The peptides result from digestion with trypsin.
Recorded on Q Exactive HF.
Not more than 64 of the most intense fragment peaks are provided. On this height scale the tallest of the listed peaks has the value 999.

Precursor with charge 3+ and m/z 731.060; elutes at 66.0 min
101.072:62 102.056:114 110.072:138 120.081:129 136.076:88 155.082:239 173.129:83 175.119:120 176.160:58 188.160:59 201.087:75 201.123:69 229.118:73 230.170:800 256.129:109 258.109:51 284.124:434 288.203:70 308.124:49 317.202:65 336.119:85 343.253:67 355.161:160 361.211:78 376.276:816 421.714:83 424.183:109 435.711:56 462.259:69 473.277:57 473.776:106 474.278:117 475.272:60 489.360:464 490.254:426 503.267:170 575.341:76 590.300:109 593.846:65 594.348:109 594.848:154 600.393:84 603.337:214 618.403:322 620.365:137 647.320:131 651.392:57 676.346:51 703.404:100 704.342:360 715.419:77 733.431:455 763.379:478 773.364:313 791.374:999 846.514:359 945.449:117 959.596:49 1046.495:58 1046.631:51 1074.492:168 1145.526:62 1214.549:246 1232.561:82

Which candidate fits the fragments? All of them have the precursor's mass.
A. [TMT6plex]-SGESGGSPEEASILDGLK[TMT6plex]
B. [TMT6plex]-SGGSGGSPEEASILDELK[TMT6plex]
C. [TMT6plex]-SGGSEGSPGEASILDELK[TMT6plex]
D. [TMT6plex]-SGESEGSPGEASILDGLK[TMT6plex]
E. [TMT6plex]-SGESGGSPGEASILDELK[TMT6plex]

Option E: [TMT6plex]-SGESGGSPGEASILDELK[TMT6plex]. Match counts for b and y ions: 8 for A, 12 for B, 15 for C, 5 for D and 17 for E.

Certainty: 99%
Assignments:
376.276	y1
489.360	y2
618.403	y3
733.431	y4
846.514	y5
959.596	y6
1046.631	y7
317.202	b1
503.267	b3
590.300	b4
647.320	b5
704.342	b6
791.374	b7
945.449	b9
1074.492	b10
1145.526	b11
1232.561	b12
600.393	y3-18
715.419	y4-18
773.364	b7-18
1214.549	b12-18
475.272	a3
676.346	a6
763.379	a7
1046.495	a10
155.082	PG internal
173.129	SI-28 internal
201.087	EA internal
201.123	SI internal
229.118	LD internal
258.109	GEA internal
284.124	PGE internal
355.161	PGEA internal
102.056	imm E
230.170	tag ion